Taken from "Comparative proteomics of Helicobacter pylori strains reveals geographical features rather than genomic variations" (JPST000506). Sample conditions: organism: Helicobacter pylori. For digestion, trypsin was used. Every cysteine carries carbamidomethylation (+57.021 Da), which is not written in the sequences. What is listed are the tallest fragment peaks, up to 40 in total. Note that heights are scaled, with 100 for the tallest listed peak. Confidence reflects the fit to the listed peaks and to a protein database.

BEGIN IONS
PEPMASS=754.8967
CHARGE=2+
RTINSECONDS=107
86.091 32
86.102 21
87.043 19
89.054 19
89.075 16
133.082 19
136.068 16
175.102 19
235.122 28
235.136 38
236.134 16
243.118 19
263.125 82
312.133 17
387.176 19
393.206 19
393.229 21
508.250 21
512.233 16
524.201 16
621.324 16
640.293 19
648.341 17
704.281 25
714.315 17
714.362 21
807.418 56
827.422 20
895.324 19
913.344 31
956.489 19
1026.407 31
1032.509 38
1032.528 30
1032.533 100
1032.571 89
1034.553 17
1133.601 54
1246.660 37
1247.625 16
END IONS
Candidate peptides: {"YVLTPQSVIDAFR": "99%"}
Monoisotopic mass: 1507.8035 Da; Explained intensity: 37%; Bonds covered: 7 of 12; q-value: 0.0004; Measured neutral mass: 1507.779 Da; Order not shown by the fragments: Y1-V2, P5-Q6, S7-V8, A11-R13
Identified fragments: [(1032.533, "y9"), (263.125, "b2"), (807.418, "y7"), (1133.601, "y10"), (235.136, "a2"), (1246.660, "y11"), (393.229, "y3"), (508.250, "y4"), (621.324, "y5")]